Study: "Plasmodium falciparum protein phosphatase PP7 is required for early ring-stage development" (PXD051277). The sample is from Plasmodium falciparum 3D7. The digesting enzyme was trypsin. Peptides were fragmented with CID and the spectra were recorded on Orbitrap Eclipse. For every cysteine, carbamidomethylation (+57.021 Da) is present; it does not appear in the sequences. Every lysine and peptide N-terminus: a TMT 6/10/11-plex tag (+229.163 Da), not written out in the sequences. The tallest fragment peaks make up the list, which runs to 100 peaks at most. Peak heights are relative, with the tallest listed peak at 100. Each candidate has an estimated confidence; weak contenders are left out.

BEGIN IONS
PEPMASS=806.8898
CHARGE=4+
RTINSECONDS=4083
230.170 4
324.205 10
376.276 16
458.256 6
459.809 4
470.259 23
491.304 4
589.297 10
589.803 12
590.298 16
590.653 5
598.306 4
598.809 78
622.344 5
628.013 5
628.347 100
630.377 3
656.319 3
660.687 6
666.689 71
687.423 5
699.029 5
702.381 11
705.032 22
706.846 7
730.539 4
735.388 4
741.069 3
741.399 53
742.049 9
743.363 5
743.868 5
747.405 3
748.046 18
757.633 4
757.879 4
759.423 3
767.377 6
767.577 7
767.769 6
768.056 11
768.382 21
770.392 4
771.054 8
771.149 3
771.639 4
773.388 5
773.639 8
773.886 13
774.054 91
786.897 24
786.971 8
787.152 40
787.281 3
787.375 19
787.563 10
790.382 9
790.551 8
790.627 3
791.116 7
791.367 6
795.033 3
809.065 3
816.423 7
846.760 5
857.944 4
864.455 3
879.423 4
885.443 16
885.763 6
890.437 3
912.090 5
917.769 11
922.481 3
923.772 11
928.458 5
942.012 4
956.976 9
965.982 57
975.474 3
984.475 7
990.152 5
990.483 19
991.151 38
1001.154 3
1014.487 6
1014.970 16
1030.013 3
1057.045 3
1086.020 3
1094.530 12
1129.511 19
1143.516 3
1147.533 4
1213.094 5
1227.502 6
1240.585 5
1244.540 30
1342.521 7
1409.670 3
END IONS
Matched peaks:
* 376.276 = y1 +K
* 491.304 = y2 +D
* 324.205 = y3++ +R
* 470.259 = y5++ +YE
* 598.809 = y7++ +QE
* 656.319 = y8++ +D
* 706.846 = y9++ +T
* 590.653 = y10+++ +K
* 942.012 = y11++ +I
* 628.347 = y11+++
* 666.689 = y12+++ +D
* 1057.045 = y13++ +D
* 705.032 = y13+++
* 748.046 = y14+++ +E
* 879.423 = y17+++ +INS(ph)
* 458.256 = b2 +NN
* 589.297 = b3 +M
* 702.381 = b4 +I
* 816.423 = b5 +N
* 1227.502 = b8 +S(ph)ED
* 1342.521 = b9 +D
* 1014.970 = b13++
* 1143.516 = b15++ +QE
* 912.090 = b18+++ +YER
* 630.377 = y3-NH3
* 759.423 = y4-NH3
* 922.481 = y5-NH3
* 589.803 = y7-H2O++
* 590.298 = y7-NH3++
* 1213.094 = y16-H3PO4++
* 885.443 = b6-H3PO4
* 1014.487 = b7-H3PO4
* 1129.511 = b8-H3PO4
* 1244.540 = b9-H3PO4
* 857.944 = b11-H3PO4++
* 965.982 = b13-H3PO4++
* 1030.013 = b14-H3PO4++
* 1094.530 = b15-H3PO4++
* 1240.585 = b17-H3PO4++
* 687.423 = int(DIKT)
* 230.170 = tag ion
Call: NNMINS(ph)EDDIKTDQEYERDK
P(correct): 0.99
Elemental formula: C123[13C]12H218N32[15N]3O51PS | Explained intensity: 52% | Cleavages seen: 16 of 19 | Protein: Erythrocyte membrane protein pfemp3 (PF3D7_1133200, Q8II32) | Protein's organism: Plasmodium falciparum | Residues the ladder does not order: N1-N2, Q14-E15, Y16-E17